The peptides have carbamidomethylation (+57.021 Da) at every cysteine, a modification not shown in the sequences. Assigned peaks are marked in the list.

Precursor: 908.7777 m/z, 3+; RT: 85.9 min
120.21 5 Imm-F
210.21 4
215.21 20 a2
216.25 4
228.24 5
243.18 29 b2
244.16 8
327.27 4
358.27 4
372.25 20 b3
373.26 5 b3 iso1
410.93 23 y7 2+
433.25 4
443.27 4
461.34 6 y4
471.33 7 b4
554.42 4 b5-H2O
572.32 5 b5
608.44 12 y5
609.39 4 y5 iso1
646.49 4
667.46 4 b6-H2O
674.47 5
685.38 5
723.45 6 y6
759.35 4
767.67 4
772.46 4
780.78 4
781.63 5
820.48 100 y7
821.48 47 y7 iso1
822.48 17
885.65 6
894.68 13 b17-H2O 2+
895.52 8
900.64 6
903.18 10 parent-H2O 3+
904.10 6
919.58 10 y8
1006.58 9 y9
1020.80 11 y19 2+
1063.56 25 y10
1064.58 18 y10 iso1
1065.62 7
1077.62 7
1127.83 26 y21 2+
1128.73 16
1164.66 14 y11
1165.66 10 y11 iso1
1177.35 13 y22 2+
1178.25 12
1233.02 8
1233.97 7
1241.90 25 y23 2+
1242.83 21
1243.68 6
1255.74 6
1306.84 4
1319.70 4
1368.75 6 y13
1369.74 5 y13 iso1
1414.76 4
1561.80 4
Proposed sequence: LEEVTIFHANSN[Deamidated]GFTGSVPDFSNLK
Conf.: 0.70
Other candidates: LEEVTIFHAN[Deamidated]SNGFTGSVPDFSNLK, 0.20
Neutral mass: 2723.311 Da

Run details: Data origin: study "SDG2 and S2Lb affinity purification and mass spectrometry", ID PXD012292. The material is from Arabidopsis thaliana. Anti-GFP or anti-MYC trap immunoprecipitation from 10-day-old seedlings in modified RIPA buffer; single SDS-PAGE gel slice, in-gel trypsin/LysC digestion; nanoLC C18 100-min gradient on Orbitrap Fusion, HCD MS/MS in ion trap. Sample details: material: seedlings; time: 10 days old. Enzyme used for proteolysis: trypsin. Data acquired on Orbitrap Fusion. Fragment masses are of low resolution, good to about 0.5 m/z.